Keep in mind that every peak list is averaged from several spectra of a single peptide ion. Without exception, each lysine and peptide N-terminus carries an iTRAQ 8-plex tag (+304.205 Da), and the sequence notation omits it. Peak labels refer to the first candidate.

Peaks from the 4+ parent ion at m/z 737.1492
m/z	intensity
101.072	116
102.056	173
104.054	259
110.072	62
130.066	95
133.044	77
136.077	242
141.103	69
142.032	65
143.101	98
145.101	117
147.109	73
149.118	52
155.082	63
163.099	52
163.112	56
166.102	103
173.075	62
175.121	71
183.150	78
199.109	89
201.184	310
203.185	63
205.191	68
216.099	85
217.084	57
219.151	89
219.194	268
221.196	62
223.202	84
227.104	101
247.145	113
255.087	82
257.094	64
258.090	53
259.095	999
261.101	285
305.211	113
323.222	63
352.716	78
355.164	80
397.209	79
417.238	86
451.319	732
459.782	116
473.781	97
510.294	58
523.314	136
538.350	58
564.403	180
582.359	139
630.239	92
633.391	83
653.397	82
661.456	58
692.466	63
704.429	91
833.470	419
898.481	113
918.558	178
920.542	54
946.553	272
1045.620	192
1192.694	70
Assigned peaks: 451.319 -> y1 +K; 564.403 -> y2 +L; 692.466 -> y3 +Q; 918.558 -> y5 +PE; 459.782 -> y5++; 633.391 -> b3 +TLN; 704.429 -> b4 +A; 833.470 -> b5 +E; 946.553 -> b6 +I; 1045.620 -> b7 +V; 1192.694 -> b8 +F; 355.164 -> int(PEQ); 101.072 -> Q immonium; 102.056 -> E immonium; 104.054 -> M immonium; 305.211 -> intact tag
Putative peptide: TLNAEIVFVM[Oxidation]SQGTDTPEQLK
Confidence in the match: almost certain
PTMs: oxidation on M10; Chemical formula: C115[13C]14H213N31[15N]2O42S; Calculated mass: 2944.5677 Da

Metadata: Species of origin: Escherichia coli. Which fragmentation method? HCD.